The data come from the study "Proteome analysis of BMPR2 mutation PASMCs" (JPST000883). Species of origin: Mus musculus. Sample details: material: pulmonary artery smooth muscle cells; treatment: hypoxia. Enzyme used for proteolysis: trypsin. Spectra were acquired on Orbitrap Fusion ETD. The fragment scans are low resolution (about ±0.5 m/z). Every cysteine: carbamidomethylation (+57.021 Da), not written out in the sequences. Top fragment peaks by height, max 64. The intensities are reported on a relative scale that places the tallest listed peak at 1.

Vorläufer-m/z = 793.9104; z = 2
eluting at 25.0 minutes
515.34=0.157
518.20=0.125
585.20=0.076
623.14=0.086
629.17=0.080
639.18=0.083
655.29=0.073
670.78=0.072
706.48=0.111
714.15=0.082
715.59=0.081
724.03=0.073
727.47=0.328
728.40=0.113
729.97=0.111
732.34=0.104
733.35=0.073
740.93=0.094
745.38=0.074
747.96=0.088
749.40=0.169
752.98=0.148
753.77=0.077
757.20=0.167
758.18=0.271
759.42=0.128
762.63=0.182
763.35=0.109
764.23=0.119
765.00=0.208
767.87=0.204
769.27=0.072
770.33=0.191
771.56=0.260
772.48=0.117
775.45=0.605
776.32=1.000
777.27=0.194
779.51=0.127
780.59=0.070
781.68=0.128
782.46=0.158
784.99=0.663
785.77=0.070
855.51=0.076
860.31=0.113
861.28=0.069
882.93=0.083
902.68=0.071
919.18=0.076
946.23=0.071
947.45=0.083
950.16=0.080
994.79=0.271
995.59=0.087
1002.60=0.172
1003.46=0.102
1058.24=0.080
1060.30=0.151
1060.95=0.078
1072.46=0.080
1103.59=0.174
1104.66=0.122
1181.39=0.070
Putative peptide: MASGHTFQPDLVKR
Reliability: 99%
Could also be: none close
Matched intensity: 24%
Bonds covered: 5 of 13
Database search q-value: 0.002
Protein: Acetoacetyl-CoA synthetase (Aacs, Q9D2R0)
Precursor neutral mass: 1585.806 Da
Order taken from the database: M1-H5, P9-D10, L11-R14
Fragment matches: 515.34 y4, 585.20 b6, 727.47 y6, 728.40 y6 13C, 732.34 b7, 784.99 parent-H2O++, 855.51 y7, 860.31 b8, 861.28 b8 13C, 1002.60 y8, 1003.46 y8 13C, 1072.46 b10, 1103.59 y9, 1104.66 y9 13C